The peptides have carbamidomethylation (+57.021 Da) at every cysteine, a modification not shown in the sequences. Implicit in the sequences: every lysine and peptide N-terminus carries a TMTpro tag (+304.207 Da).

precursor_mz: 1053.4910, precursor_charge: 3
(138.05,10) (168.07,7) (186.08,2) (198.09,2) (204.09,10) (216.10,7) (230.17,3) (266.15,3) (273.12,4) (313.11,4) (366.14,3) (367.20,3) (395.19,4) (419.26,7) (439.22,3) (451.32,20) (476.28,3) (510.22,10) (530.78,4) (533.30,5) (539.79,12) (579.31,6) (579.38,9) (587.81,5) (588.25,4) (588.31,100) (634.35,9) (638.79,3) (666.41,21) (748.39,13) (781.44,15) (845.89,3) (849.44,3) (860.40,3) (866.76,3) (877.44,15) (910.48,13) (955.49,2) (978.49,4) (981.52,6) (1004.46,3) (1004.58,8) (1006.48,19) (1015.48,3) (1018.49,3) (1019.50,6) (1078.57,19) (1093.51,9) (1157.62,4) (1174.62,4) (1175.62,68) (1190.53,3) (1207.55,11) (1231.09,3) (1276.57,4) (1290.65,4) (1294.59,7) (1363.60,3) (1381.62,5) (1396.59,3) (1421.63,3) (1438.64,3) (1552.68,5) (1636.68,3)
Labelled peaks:
mz,ion
451.32,y1
579.38,y2
666.41,y3
781.44,y4
910.48,y5
981.52,y6
1078.57,y7
539.79,y7 2+
1175.62,y8
588.31,y8 2+
1290.65,y9
419.26,b1
476.28,b2
533.30,b3
634.35,b4
748.39,b5
877.44,b6
1006.48,b7
1093.51,b8
1207.55,b9
1294.59,b10
1381.62,b11
1438.64,b12
1552.68,b13
530.78,y7-H2O 2+
1157.62,y8-H2O
579.31,y8-H2O 2+
860.40,b6-NH3
1190.53,b9-NH3
1276.57,b10-H2O
1363.60,b11-H2O
849.44,a6
978.49,a7
198.09,internal TN-H2O
216.10,internal TN
266.15,internal PPA
273.12,internal GTN
395.19,internal PPAE
510.22,internal PPAED
What it could be:
1. NGGTNEESNSSGNTNTDPPAEDSQK	0.99
Mods: only the fixed ones
Molecular formula: C113[13C]14H202N34[15N]4O55
Explained intensity: 82%
Cleavages seen: 22 of 24
Source protein: Trimethylguanosine synthase (TGS1, Q96RS0)
Protein's organism: Homo sapiens

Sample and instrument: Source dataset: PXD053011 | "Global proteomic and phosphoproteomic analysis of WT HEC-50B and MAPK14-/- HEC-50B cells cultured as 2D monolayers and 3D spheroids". Biological source: Homo sapiens. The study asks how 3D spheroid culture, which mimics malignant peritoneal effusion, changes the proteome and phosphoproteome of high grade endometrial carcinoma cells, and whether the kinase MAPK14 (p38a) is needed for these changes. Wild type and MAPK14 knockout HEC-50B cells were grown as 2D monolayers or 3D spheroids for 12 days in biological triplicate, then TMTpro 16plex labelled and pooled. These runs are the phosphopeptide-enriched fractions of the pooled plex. Enzyme: trypsin. The mass spectrometer used was Orbitrap Exploris 480, with HCD as the fragmentation method.